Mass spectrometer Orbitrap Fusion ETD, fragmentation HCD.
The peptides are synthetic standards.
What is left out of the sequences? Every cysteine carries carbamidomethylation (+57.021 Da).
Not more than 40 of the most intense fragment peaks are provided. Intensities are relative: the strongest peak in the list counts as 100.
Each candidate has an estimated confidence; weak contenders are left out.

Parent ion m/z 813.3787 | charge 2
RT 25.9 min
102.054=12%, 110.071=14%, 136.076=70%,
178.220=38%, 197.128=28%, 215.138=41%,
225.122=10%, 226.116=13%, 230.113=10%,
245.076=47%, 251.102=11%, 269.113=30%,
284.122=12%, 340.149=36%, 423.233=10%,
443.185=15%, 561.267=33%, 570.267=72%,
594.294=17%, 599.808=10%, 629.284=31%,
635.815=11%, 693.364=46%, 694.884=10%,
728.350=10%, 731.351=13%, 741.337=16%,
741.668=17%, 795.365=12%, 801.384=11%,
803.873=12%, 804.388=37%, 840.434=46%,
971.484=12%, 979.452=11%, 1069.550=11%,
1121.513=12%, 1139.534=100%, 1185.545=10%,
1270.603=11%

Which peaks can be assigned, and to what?
269.113 [y2 +YS]; 443.185 [y4 +SS]; 215.138 [b2 +TI]; 594.294 [b6]; 693.364 [b7 +V]; 840.434 [b8 +F]; 1069.550 [b10 +TQ]; 1270.603 [b12 +NS]; 635.815 [b12(2+)]; 251.102 [y2-H2O]; 197.128 [b2-H2O]; 804.388 [p-H2O(2+)]; 230.113 [TQ internal]; 110.071 [H immonium]; 136.076 [Y immonium]

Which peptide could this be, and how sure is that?
TIGHGQVFTQNSSYS - 99%

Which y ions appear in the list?
y2 and y4.

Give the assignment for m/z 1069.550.
m/z 1069.550 is identified as b10, representing the first 10 residues (TIGHGQVFTQ), charge 1+.

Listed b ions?
b2, b6, b7, b8, b10 and b12.

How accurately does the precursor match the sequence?
Expected m/z 813.3814; deviation -3.3 ppm.